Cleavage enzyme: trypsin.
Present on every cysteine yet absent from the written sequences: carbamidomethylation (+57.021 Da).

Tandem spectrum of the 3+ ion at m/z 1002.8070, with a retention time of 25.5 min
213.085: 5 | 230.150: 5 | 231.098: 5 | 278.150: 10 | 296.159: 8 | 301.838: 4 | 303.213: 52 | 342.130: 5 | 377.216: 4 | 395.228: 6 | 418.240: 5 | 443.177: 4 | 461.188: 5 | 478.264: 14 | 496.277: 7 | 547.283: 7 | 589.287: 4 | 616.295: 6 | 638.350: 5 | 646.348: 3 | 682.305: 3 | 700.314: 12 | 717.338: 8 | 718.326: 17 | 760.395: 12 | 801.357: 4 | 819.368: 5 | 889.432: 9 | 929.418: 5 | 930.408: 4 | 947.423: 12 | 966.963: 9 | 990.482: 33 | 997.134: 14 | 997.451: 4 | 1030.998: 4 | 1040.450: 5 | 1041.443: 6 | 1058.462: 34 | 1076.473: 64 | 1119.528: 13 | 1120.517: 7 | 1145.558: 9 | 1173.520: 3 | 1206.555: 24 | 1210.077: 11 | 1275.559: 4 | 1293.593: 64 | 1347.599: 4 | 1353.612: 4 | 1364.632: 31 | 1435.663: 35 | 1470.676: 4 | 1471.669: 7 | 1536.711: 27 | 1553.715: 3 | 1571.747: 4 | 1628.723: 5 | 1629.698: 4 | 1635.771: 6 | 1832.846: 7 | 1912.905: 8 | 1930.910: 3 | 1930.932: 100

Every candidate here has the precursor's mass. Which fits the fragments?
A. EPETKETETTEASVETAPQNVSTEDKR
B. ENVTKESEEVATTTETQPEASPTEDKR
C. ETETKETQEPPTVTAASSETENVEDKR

Choice C (ETETKETQEPPTVTAASSETENVEDKR). Matched b and y ion counts: 5 for A, 3 for B and 25 for C.

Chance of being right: 0.99
Fragment matches: 213.085 -> b2-H2O, 230.150 -> int TK, 231.098 -> b2, 278.150 -> int PPT-H2O, 296.159 -> int PPT, 303.213 -> y2, 342.130 -> b3-H2O, 395.228 -> int PPTV, 418.240 -> y3, 443.177 -> b4-H2O, 461.188 -> b4, 496.277 -> int PPTVT, 547.283 -> y4, 589.287 -> b5, 646.348 -> y5, 700.314 -> b6-H2O, 718.326 -> b6, 760.395 -> y6, 801.357 -> b7-H2O, 819.368 -> b7, 889.432 -> y7, 929.418 -> b8-H2O, 930.408 -> b8-NH3, 947.423 -> b8, 990.482 -> y8, 997.134 -> p-NH3+++, 1058.462 -> b9-H2O, 1076.473 -> b9, 1119.528 -> y9, 1173.520 -> b10, 1206.555 -> y10, 1275.559 -> y11-H2O, 1293.593 -> y11, 1347.599 -> y12-NH3, 1353.612 -> b12-H2O, 1364.632 -> y12, 1435.663 -> y13, 1470.676 -> b13, 1471.669 -> b13 iso1, 1536.711 -> y14, 1553.715 -> b14-H2O, 1571.747 -> b14, 1635.771 -> y15, 1912.905 -> y18-H2O, 1930.932 -> y18